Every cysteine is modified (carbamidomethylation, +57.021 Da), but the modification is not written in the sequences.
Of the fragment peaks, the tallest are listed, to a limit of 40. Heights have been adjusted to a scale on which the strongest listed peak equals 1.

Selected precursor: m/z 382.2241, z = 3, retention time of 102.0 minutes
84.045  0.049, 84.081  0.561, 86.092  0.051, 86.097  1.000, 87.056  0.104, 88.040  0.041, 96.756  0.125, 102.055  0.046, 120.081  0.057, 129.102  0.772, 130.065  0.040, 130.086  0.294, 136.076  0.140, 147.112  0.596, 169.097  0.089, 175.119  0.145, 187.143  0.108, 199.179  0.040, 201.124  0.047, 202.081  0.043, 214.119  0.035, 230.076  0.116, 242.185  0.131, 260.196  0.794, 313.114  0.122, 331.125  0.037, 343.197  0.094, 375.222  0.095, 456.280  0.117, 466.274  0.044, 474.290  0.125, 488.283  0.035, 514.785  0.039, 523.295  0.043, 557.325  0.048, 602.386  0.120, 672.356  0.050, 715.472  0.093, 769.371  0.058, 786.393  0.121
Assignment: VNDTIKVDLK
Match probability: 0.99
Not ruled out: none in contention
Modified residues: none | Monoisotopic mass: 1143.6499 Da | Error: +0.5 ppm | Explained intensity: 81% | Bonds covered: 8 of 9 | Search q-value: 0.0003 | Order taken from the database: D3-T4
Identified fragments: K-NH3 immonium 84.08 | L/I immonium 86.10 | N immonium 87.06 | D immonium 88.04 | y1-H2O 129.10 | y1-NH3 130.09 | y1 147.11 | int(ND-CO) 202.08 | b2 214.12 | int(ND) 230.08 | y2-H2O 242.19 | y2 260.20 | int(NDT-H2O) 313.11 | int(NDT) 331.13 | int(KVD) 343.20 | y3 375.22 | y4-H2O 456.28 | y8^2 466.27 | y4 474.29 | y9-NH3^2 514.79 | y9^2 523.30 | y5 602.39 | y6 715.47

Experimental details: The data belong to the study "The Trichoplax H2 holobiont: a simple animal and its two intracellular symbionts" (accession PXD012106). Organism: Trichoplax sp. H2. The sample was digested using trypsin. Mass spectrometer Q Exactive, fragmentation HCD.